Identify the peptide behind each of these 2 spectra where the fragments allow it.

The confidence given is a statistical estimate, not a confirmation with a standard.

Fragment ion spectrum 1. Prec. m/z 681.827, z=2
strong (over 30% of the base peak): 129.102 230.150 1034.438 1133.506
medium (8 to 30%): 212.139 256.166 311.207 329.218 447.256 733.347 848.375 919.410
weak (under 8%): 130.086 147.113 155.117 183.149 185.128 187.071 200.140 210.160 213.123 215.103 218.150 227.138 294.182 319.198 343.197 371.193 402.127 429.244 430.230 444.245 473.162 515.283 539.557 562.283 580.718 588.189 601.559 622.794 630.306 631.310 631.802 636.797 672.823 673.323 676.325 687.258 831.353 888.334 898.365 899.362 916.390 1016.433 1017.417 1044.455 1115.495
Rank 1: TKVDADGNDQTAK (likely)
Fragment ions:
129.10: y1-H2O
130.09: y1-NH3
147.11: y1
187.07: int(DA)
200.14: y2-H2O
212.14: b2-H2O
213.12: b2-NH3
215.10: int(VD)
218.15: y2
230.15: b2
311.21: b3-H2O
319.20: y3
329.22: b3
343.20: int(KVD)
402.13: int(DGND)
429.24: y4-H2O
430.23: y4-NH3
444.25: b4
447.26: y4
515.28: b5
562.28: y5
622.79: y12-NH3++
630.31: b6
631.31: y12++
672.82: precursor-H2O++
673.32: precursor-H2O++ 13C
676.33: y6
733.35: y7
831.35: y8-NH3
848.38: y8
919.41: y9
1016.43: y10-H2O
1017.42: y10-NH3
1034.44: y10
1044.46: b10
1115.50: y11-H2O
1133.51: y11

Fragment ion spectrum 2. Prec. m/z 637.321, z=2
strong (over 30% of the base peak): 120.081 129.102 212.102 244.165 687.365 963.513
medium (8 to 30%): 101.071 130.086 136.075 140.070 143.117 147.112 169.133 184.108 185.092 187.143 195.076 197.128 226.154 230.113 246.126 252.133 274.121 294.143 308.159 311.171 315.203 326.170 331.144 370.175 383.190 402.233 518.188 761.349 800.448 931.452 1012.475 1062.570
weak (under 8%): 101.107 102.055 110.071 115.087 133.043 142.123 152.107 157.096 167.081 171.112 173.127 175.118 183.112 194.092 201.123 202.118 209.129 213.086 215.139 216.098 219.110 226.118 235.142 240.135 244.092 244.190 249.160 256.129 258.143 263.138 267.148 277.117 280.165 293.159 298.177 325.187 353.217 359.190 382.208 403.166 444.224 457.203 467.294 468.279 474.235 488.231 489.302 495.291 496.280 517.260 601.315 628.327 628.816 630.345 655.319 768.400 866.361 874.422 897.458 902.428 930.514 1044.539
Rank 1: QTIGIC(cam)LEDPK (likely)
Fragment ions:
101.07: a1
101.11: Imm-K
102.06: Imm-E
129.10: y1-H2O
130.09: y1-NH3
133.04: Imm-C(cam)
143.12: int(IG-CO)
147.11: y1
171.11: int(IG)
187.14: int(TI-CO)
197.13: int(TI-H2O)
202.12: a2
212.10: b2-H2O
213.09: b2-NH3
215.14: int(TI)
226.15: y2-H2O
230.11: b2
244.17: y2
246.13: int(IC(cam)-CO)
274.12: int(IC(cam))
315.20: a3
325.19: b3-H2O
326.17: b3-NH3
331.14: int(GIC(cam))
359.19: y3
382.21: b4-H2O
383.19: b4-NH3
403.17: int(C(cam)LE)
444.22: int(IGIC(cam))
488.23: y4
495.29: b5-H2O
496.28: b5-NH3
518.19: int(C(cam)LED)
601.32: y5
628.33: precursor-H2O++
628.82: precursor-NH3++
655.32: b6-H2O
761.35: y6
768.40: b7-H2O
874.42: y7
897.46: b8-H2O
931.45: y8
1012.48: b9-H2O
1044.54: y9

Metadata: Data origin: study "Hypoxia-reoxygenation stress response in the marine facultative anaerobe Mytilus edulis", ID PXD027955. Source species: Mytilus edulis. The sample: material: digestive gland mitochondria; extract: phosphoprotein enrichment; treatment: normoxic control. Enzymatic digestion was performed using trypsin. The experiment used Q Exactive as its mass spectrometer.